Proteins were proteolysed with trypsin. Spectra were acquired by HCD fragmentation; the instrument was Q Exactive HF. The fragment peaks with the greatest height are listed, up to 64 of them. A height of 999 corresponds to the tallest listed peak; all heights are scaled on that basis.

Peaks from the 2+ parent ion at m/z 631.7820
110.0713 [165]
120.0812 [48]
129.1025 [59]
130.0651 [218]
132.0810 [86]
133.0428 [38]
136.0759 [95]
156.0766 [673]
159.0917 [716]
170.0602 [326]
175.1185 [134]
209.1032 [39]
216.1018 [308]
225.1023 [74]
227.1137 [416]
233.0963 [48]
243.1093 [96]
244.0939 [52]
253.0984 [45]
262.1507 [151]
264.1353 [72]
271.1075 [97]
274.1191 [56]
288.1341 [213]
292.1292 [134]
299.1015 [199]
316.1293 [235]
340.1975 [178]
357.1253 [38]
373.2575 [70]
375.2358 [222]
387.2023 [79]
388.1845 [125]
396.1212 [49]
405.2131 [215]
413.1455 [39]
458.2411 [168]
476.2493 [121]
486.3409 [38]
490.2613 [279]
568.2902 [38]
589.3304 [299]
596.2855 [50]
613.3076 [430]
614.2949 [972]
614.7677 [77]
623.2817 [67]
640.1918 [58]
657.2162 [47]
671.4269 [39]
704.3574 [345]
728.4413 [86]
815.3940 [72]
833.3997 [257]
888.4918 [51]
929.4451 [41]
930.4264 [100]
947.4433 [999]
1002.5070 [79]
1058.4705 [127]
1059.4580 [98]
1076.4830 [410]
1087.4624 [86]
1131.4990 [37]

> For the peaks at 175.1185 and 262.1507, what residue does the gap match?
The match is serine (S): gap 87.0322, residue mass 87.0320.

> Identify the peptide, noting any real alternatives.
WENEDVDISR
Chance of being right: 90%

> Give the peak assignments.
159.0917 immonium W; 175.1185 y1; 244.0939 EN internal; 262.1507 y2; 288.1341 a2; 316.1293 b2; 375.2358 y3; 413.1455 b3-17; 490.2613 y4; 589.3304 y5; 657.2162 b5-17; 704.3574 y6; 815.3940 y7-18; 833.3997 y7; 947.4433 y8; 1058.4705 y9-18; 1059.4580 y9-17; 1076.4830 y9

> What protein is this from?
Inactive rhomboid protein (F2P81_010461, A0A6A4SVQ3), residues 1275 to 1284; the same sequence is also encoded elsewhere (other genes: 2).

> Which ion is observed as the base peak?
That peak, m/z 947.4433, is y8: the last 8 residues (NEDVDISR), charge 1+.

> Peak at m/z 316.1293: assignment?
What appears at m/z 316.1293 is b2, namely the first 2 residues (WE), charge 1+.

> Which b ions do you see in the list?
b2.